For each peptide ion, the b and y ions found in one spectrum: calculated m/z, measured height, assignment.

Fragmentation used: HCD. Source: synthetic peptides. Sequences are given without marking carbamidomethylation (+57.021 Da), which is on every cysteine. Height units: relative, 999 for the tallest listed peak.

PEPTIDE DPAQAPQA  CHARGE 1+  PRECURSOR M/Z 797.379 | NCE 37
Masse 213.087 Int. 148 = b2, Masse 284.124 Int. 182 = b3, Masse 315.166 Int. 999 = y3, Masse 386.203 Int. 204 = y4
Masse 412.183 Int. 310 = b4, Masse 483.220 Int. 382 = b5

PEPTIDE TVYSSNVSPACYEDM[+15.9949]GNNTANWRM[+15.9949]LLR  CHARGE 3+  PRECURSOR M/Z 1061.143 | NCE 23
Masse 175.119 Int. 24 = y1, Masse 201.123 Int. 257 = b2, Masse 364.187 Int. 111 = b3, Masse 451.219 Int. 82 = b4
Masse 652.294 Int. 57 = b6, Masse 731.373 Int. 26 = y12++, Masse 751.362 Int. 251 = b7, Masse 804.890 Int. 57 = y13++
Masse 838.394 Int. 75 = b8, Masse 862.404 Int. 49 = y14++, Masse 926.925 Int. 21 = y15++, Masse 1008.457 Int. 50 = y16++
Masse 1088.472 Int. 46 = y17++, Masse 1123.991 Int. 21 = y18++, Masse 1172.517 Int. 647 = y19++, Masse 1216.033 Int. 999 = y20++
Masse 1265.567 Int. 210 = y21++, Masse 1322.589 Int. 172 = y22++, Masse 1366.105 Int. 126 = y23++, Masse 1409.621 Int. 183 = y24++
Masse 1491.152 Int. 151 = y25++, Masse 1608.773 Int. 16 = y13

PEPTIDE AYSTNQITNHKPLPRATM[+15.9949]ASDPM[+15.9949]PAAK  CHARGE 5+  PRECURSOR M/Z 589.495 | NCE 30
Masse 147.113 Int. 176 = y1, Masse 193.624 Int. 81 = y4++, Masse 218.150 Int. 147 = y2, Masse 235.108 Int. 541 = b2
Masse 289.187 Int. 64 = y3, Masse 315.668 Int. 868 = y6++, Masse 322.140 Int. 70 = b3, Masse 373.181 Int. 34 = y7++
Masse 386.240 Int. 999 = y4, Masse 533.275 Int. 90 = y5, Masse 574.641 Int. 45 = b15+++, Masse 630.328 Int. 819 = y6
Masse 651.001 Int. 67 = y18+++, Masse 678.339 Int. 700 = b12++, Masse 689.015 Int. 155 = y19+++, Masse 722.698 Int. 531 = y20+++
Masse 738.353 Int. 153 = y14++, Masse 745.355 Int. 160 = y7, Masse 760.393 Int. 385 = y21+++, Masse 772.046 Int. 452 = b21+++
Masse 778.373 Int. 105 = b7, Masse 803.079 Int. 236 = y22+++, Masse 804.397 Int. 107 = b22+++, Masse 832.387 Int. 74 = y8
Masse 841.093 Int. 306 = y23+++, Masse 843.421 Int. 638 = y16++

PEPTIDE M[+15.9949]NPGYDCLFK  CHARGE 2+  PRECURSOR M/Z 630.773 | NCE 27
Masse 147.113 Int. 33 = y1, Masse 262.086 Int. 433 = b2, Masse 294.181 Int. 50 = y2, Masse 359.138 Int. 19 = b3
Masse 407.265 Int. 10 = y3, Masse 416.160 Int. 17 = b4, Masse 500.234 Int. 336 = y8++, Masse 557.255 Int. 16 = y9++
Masse 567.296 Int. 55 = y4, Masse 579.223 Int. 8 = b5, Masse 682.323 Int. 70 = y5, Masse 694.250 Int. 7 = b6
Masse 845.386 Int. 58 = y6, Masse 902.408 Int. 135 = y7, Masse 967.365 Int. 10 = b8, Masse 999.460 Int. 999 = y8
Masse 1113.503 Int. 36 = y9

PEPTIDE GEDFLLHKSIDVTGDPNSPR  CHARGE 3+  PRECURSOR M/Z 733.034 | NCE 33
Masse 175.119 Int. 93 = y1, Masse 187.071 Int. 136 = b2, Masse 272.172 Int. 60 = y2, Masse 285.653 Int. 80 = y5++
Masse 302.098 Int. 235 = b3, Masse 359.204 Int. 45 = y3, Masse 449.167 Int. 66 = b4, Masse 473.247 Int. 51 = y4
Masse 514.264 Int. 48 = b9++, Masse 562.251 Int. 41 = b5, Masse 570.299 Int. 999 = y5, Masse 570.806 Int. 19 = b10++
Masse 628.320 Int. 128 = b11++, Masse 675.335 Int. 46 = b6, Masse 685.326 Int. 55 = y6, Masse 693.355 Int. 100 = y13++
Masse 742.348 Int. 254 = y7, Masse 761.884 Int. 54 = y14++, Masse 812.394 Int. 50 = b7, Masse 814.402 Int. 28 = b15++
Masse 818.426 Int. 40 = y15++, Masse 843.396 Int. 340 = y8, Masse 874.968 Int. 21 = y16++, Masse 940.489 Int. 39 = b8
Masse 942.464 Int. 87 = y9, Masse 963.466 Int. 29 = b18++, Masse 1006.016 Int. 35 = y18++, Masse 1027.521 Int. 20 = b9
Masse 1057.491 Int. 106 = y10, Masse 1170.575 Int. 24 = y11, Masse 1255.632 Int. 39 = b11, Masse 1257.607 Int. 70 = y12
Masse 1385.702 Int. 18 = y13

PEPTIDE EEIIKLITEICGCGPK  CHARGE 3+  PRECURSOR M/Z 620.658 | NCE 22
Masse 147.113 Int. 9 = y1, Masse 244.166 Int. 29 = y2, Masse 259.092 Int. 125 = b2, Masse 301.187 Int. 50 = y3
Masse 339.639 Int. 200 = y6++, Masse 372.177 Int. 36 = b3, Masse 396.181 Int. 213 = y7++, Masse 460.702 Int. 69 = y8++
Masse 461.218 Int. 34 = y4, Masse 470.789 Int. 14 = b8++, Masse 511.226 Int. 194 = y9++, Masse 518.239 Int. 344 = y5
Masse 535.311 Int. 88 = b9++, Masse 567.768 Int. 10 = y10++, Masse 591.853 Int. 45 = b10++, Masse 624.310 Int. 33 = y11++
Masse 671.868 Int. 14 = b11++, Masse 678.270 Int. 999 = y6, Masse 688.357 Int. 206 = y12++, Masse 726.440 Int. 12 = b6
Masse 744.899 Int. 241 = y13++, Masse 791.354 Int. 350 = y7, Masse 801.441 Int. 345 = y14++, Masse 839.524 Int. 49 = b7
Masse 865.963 Int. 33 = y15++, Masse 920.396 Int. 134 = y8, Masse 1021.444 Int. 113 = y9, Masse 1069.614 Int. 100 = b9